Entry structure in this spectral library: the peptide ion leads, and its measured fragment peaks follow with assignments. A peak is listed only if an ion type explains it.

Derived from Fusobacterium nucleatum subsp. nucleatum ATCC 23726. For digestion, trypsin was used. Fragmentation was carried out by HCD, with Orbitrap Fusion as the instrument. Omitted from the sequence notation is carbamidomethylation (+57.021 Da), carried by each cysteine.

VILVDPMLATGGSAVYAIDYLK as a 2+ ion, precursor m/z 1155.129
1. 185.165 | 63 = a2
2. 199.181 | 6 = internal IL-CO
3. 201.106 | 12 = internal PM-CO
4. 213.088 | 4 = internal DP
5. 213.160 | 100 = b2
6. 227.176 | 8 = internal IL
7. 229.101 | 24 = internal PM
8. 260.198 | 8 = y2
9. 279.098 | 5 = internal DY
10. 300.156 | 4 = internal AID
11. 312.156 | 4 = internal VDP
12. 326.245 | 44 = b3
13. 328.188 | 27 = internal LVD
14. 342.185 | 20 = internal PML
15. 344.128 | 14 = internal DPM
16. 392.183 | 5 = internal IDY
17. 413.223 | 11 = internal PMLA
18. 423.262 | 12 = y3
19. 425.314 | 5 = b4
20. 457.213 | 9 = internal DPML
21. 463.220 | 10 = internal YAID
22. 538.289 | 20 = y4
23. 651.373 | 13 = y5
24. 722.411 | 15 = y6
25. 885.471 | 24 = y7
26. 984.542 | 8 = y8
27. 1055.580 | 5 = y9
28. 1142.612 | 5 = y10
29. 1199.634 | 7 = y11
30. 1256.654 | 18 = y12
31. 1357.704 | 21 = y13
32. 1428.742 | 21 = y14
33. 1541.823 | 7 = y15
34. 1769.920 | 10 = y17
35. 1770.922 | 12 = y17 isotope
How sure: 99%

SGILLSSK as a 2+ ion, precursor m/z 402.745
1. 101.107 | 3 = imm. K
2. 117.066 | 20 = a2
3. 129.102 | 56 = y1-H2O
4. 130.086 | 27 = y1-NH3
5. 143.118 | 20 = internal GI-CO
6. 145.061 | 19 = b2
7. 147.076 | 3 = internal SS-CO
8. 147.113 | 62 = y1
9. 171.113 | 10 = internal GI
10. 173.129 | 4 = internal LS-CO
11. 175.072 | 5 = internal SS
12. 183.113 | 5 = internal LS-H2O
13. 199.181 | 50 = internal IL-CO
14. 201.124 | 9 = internal LS
15. 216.134 | 19 = y2-H2O
16. 227.176 | 32 = internal IL
17. 230.150 | 3 = a3
18. 234.145 | 68 = y2
19. 240.135 | 9 = b3-H2O
20. 258.145 | 24 = b3
21. 284.197 | 11 = internal GIL
22. 296.197 | 6 = internal LLS-H2O
23. 303.167 | 12 = y3-H2O
24. 314.208 | 6 = internal LLS
25. 321.177 | 100 = y3
26. 416.251 | 9 = y4-H2O
27. 434.262 | 46 = y4
28. 529.336 | 3 = y5-H2O
29. 547.345 | 44 = y5
30. 660.431 | 3 = y6
How sure: 99%

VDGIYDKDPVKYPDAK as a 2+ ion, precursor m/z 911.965
1. 147.113 | 17 = y1
2. 187.108 | 5 = a2
3. 200.139 | 5 = y2-H2O
4. 213.087 | 15 = internal DP
5. 215.103 | 16 = b2
6. 218.150 | 60 = y2
7. 244.130 | 9 = a3
8. 272.125 | 66 = b3
9. 284.125 | 18 = internal PDA
10. 286.140 | 15 = internal DGI
11. 312.156 | 6 = internal DPV
12. 325.224 | 11 = internal PVK
13. 333.178 | 11 = y3
14. 357.214 | 36 = a4
15. 376.152 | 7 = internal YPD
16. 385.210 | 11 = b4
17. 407.194 | 9 = internal YDK
18. 412.220 | 13 = y4-H2O
19. 430.231 | 100 = y4
20. 440.251 | 7 = internal KDPV
21. 447.189 | 6 = internal YPDA
22. 449.204 | 11 = internal DGIY
23. 488.288 | 16 = internal PVKY
24. 520.278 | 5 = a5
25. 522.221 | 19 = internal YDKD
26. 548.273 | 5 = b5
27. 575.284 | 11 = y5-H2O
28. 593.295 | 43 = y5
29. 719.867 | 11 = y12++
30. 721.389 | 18 = y6
31. 804.919 | 13 = y14++
32. 888.415 | 12 = b8-H2O
33. 902.960 | 6 = p-H2O++
34. 906.423 | 35 = b8
35. 917.511 | 55 = y8
36. 1032.538 | 15 = y9
37. 1102.546 | 8 = b10
38. 1160.633 | 10 = y10
39. 1275.661 | 12 = y11
40. 1375.694 | 7 = b12-H2O
41. 1393.706 | 9 = b12
42. 1438.726 | 13 = y12
How sure: 99%